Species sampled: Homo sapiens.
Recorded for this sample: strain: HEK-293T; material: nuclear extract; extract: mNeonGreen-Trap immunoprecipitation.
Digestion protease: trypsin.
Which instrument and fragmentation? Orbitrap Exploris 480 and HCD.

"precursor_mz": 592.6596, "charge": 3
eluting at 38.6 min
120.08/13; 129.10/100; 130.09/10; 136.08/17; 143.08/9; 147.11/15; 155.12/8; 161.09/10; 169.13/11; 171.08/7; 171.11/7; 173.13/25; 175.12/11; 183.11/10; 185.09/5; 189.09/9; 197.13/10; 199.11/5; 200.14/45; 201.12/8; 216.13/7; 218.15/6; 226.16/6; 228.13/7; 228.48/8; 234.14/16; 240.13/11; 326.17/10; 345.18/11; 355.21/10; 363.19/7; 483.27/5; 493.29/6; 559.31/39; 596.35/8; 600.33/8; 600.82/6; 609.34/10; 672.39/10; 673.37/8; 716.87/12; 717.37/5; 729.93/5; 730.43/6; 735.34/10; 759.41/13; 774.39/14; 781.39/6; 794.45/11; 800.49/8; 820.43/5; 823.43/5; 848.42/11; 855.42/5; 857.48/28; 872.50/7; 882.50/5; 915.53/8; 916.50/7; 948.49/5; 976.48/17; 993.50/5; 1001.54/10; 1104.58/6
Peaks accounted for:
120.08 immonium F
129.10 y1-H2O
130.09 y1-NH3
147.11 y1
161.09 a2
171.08 b2-H2O
189.09 b2
216.13 y2-H2O
234.14 y2
326.17 internal PVE
345.18 y3-H2O
363.19 y3
559.31 y5
600.33 b10-H2O++
600.82 b10-NH3++
609.34 b10++
672.39 y6
729.93 y12++
730.43 y12++ isotope
735.34 b6
794.45 y13++
800.49 y7
820.43 a7
848.42 b7
948.49 a8
976.48 b8
1104.58 b9
Rank 1: STEFRNIQKLPVESK [0.99]
Modifications: none; Chemical formula: C78H130N22O25; Theoretical neutral mass: 1774.9577 Da; Mass error: -0.4 ppm; Intensity explained: 50%; Cleavages seen: 10 of 14; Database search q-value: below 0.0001; Protein match: Proliferation marker protein Ki-67 (MKI67, P46013); Protein's organism: Homo sapiens; Measured neutral mass: 1774.957 Da; Order not shown by the fragments: S1-T2, F4-N6, P11-V12